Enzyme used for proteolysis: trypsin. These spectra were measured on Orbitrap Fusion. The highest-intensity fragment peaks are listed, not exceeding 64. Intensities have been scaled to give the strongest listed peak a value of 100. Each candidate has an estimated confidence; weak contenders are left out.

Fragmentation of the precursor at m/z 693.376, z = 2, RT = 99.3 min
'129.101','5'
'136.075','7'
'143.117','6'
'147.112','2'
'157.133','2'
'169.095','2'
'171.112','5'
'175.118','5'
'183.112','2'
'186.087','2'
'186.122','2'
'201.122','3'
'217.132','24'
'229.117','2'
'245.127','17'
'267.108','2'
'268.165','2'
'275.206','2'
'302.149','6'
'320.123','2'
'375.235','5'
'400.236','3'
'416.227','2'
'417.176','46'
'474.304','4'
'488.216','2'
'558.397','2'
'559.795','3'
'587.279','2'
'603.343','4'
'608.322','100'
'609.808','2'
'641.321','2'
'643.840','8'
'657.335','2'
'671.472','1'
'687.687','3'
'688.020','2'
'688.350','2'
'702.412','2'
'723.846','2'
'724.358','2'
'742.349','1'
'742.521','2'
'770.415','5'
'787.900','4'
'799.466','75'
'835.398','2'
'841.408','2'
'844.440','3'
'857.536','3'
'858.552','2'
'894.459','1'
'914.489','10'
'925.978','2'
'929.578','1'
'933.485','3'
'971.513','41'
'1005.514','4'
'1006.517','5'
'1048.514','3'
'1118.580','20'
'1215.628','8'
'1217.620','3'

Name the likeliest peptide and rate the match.
* VAPFGDPVEVTVR - high

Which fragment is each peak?
m/z 143.12: a2
m/z 169.10: int. AP
m/z 171.11: b2
m/z 175.12: y1
m/z 183.11: int. VT-H2O
m/z 201.12: int. VT
m/z 217.13: int. PF-CO
m/z 229.12: int. VE
m/z 245.13: int. PF
m/z 268.17: b3
m/z 302.15: int. PFG
m/z 320.12: int. FGD
m/z 375.24: y3
m/z 400.24: y7^2
m/z 417.18: int. PFGD
m/z 474.30: y4
m/z 559.80: y10^2
m/z 587.28: b6
m/z 603.34: y5
m/z 608.32: y11^2
m/z 643.84: y12^2
m/z 702.41: y6
m/z 799.47: y7
m/z 914.49: y8
m/z 971.51: y9
m/z 1118.58: y10
m/z 1215.63: y11

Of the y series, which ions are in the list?
y1, y3, y4, y5, y6, y7, y8, y9, y10, y11 and y12.